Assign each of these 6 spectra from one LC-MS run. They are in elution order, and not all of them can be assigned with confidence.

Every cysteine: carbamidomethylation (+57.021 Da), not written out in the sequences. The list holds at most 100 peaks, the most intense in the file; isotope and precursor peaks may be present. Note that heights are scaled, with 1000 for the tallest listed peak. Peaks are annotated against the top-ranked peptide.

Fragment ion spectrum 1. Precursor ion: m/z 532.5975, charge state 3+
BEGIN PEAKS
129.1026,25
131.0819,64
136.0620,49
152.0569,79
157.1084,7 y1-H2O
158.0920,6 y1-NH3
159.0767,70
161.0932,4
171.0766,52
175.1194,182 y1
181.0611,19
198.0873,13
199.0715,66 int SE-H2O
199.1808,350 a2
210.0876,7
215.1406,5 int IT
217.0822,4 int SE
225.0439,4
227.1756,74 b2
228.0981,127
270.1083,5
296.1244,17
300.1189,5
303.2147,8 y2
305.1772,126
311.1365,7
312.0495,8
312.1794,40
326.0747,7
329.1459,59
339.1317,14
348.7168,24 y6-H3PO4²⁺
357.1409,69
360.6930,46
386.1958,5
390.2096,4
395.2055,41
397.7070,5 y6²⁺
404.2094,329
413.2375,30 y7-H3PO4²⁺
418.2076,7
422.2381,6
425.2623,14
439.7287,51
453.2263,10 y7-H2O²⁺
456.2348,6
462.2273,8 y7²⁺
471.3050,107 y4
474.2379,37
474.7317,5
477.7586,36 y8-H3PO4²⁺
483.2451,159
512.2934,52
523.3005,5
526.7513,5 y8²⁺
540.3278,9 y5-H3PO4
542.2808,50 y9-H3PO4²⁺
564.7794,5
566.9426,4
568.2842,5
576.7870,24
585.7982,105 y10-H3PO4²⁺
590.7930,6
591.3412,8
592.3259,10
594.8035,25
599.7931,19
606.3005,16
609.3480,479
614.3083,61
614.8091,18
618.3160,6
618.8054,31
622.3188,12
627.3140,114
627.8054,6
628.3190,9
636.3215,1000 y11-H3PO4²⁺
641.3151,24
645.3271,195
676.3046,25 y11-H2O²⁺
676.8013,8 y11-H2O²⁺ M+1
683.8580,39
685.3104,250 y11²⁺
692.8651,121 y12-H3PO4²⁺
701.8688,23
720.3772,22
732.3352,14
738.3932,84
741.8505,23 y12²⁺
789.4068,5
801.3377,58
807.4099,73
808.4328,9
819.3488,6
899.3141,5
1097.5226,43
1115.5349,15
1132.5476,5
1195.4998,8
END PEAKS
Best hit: LITSEEERS[+79.9663]PAKR
ID confidence: 99%

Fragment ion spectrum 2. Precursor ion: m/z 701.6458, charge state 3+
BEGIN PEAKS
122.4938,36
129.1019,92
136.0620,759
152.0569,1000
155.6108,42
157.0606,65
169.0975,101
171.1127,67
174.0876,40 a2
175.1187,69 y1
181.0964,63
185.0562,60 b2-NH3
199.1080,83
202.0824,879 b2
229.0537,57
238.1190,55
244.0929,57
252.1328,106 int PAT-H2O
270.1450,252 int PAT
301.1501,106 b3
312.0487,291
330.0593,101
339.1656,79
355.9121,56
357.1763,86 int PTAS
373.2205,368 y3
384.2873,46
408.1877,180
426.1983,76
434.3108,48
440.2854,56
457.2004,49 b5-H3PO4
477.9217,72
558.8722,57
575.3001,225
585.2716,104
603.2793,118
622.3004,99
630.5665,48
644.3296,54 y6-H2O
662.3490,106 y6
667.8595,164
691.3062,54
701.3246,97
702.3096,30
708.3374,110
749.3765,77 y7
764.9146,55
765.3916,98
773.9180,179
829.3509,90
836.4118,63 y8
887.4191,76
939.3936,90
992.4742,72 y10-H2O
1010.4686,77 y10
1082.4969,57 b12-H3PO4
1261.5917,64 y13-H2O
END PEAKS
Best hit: SNVSS[+79.9663]PATPTASSSSSTTPTR
ID confidence: 45%
Competing matches: SNVSSPAT[+79.9663]PTASSSSSTTPTR - 25%; SNVS[+79.9663]SPATPTASSSSSTTPTR - 10%; SNVSSPATPT[+79.9663]ASSSSSTTPTR - 5%
The site of the modification is ambiguous.

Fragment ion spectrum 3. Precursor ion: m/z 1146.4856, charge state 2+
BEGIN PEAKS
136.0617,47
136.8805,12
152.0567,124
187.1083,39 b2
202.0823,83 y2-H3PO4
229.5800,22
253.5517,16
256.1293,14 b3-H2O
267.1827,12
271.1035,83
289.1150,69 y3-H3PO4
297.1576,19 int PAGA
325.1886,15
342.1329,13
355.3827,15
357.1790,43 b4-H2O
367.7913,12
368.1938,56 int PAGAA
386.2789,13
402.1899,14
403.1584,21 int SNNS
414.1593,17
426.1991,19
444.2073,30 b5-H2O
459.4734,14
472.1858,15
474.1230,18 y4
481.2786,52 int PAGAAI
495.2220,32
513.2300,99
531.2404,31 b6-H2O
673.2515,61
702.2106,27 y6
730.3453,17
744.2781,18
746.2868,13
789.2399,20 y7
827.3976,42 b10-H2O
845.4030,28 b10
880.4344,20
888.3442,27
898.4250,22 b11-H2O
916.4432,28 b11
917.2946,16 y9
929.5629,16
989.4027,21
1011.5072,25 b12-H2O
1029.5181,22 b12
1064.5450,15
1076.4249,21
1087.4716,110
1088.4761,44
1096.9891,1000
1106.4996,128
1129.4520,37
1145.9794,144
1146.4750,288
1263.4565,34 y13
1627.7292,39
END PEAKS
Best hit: SVSTSSPAGAAIASTSGASNNSSS[+79.9663]N
ID confidence: 70%
Competing matches: SVSTSSPAGAAIASTSGASNNSS[+79.9663]SN - 15%
The site of the modification is ambiguous.

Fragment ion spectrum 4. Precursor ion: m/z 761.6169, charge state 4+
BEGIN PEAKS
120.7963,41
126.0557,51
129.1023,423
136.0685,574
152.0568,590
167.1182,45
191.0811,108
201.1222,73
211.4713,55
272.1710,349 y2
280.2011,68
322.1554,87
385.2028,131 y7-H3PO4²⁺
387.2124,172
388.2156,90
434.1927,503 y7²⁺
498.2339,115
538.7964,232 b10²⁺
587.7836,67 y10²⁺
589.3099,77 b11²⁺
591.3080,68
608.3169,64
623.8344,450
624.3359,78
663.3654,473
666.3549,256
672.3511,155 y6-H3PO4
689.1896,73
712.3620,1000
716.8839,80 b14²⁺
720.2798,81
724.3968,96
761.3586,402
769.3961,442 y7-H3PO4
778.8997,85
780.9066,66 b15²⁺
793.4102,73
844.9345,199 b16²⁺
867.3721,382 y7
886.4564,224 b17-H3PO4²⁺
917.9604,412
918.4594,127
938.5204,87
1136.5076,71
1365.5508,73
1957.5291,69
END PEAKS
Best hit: VSKPSQLQAHTPASQQT[+79.9663]PPLPPYAS[+79.9663]PR
ID confidence: 90%

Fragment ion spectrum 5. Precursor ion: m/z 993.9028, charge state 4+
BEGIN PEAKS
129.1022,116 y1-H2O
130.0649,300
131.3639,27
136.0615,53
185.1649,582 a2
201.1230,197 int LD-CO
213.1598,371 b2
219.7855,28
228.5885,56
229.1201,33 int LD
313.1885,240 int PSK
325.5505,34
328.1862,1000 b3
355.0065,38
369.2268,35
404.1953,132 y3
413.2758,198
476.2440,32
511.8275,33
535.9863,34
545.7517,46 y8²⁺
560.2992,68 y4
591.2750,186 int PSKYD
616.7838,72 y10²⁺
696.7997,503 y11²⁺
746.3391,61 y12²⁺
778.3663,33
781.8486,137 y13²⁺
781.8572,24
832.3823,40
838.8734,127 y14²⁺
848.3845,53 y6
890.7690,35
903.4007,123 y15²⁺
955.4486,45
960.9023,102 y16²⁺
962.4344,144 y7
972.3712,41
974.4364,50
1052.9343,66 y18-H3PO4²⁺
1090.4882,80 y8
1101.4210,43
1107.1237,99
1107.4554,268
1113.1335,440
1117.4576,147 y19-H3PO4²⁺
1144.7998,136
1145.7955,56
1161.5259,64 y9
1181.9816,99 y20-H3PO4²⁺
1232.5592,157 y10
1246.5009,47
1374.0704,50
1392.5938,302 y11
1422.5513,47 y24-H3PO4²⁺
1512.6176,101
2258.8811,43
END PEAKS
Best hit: VLDIPSKYDWS[+79.9663]GAEES[+79.9663]DDENAVCAAQNCQRPCK
ID confidence: 55%
Competing matches: VLDIPS[+79.9663]KYDWSGAEES[+79.9663]DDENAVCAAQNCQRPCK - 25%; VLDIPSKY[+79.9663]DWSGAEES[+79.9663]DDENAVCAAQNCQRPCK - 15%
The site of the modification is ambiguous.

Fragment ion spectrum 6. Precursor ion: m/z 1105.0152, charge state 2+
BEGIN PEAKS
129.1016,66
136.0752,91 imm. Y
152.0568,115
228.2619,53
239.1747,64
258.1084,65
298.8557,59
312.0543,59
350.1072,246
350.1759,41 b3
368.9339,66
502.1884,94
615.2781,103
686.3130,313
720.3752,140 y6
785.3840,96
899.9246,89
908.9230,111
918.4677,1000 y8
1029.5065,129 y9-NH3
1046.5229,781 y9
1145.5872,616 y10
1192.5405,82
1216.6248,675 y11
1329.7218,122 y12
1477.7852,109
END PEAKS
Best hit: VYSSS[+79.9663]EFLAVQPTPTFAER
ID confidence: 40%
Competing matches: VYSS[+79.9663]SEFLAVQPTPTFAER - 35%; VYS[+79.9663]SSEFLAVQPTPTFAER - 10%; VY[+79.9663]SSSEFLAVQPTPTFAER - 5%
The site of the modification is ambiguous.

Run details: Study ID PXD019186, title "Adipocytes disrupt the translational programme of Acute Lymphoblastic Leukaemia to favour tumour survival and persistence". Biological source: Homo sapiens. Recorded for this sample: strain: Nalm-6; material: leukaemia cells isolated from co-culture; health: acute lymphoblastic leukaemia; medium: RPMI 1640 with 10% FBS; extract: phosphopeptides (TiO2 enrichment). For digestion, trypsin was used. Note that the instrument was Q Exactive.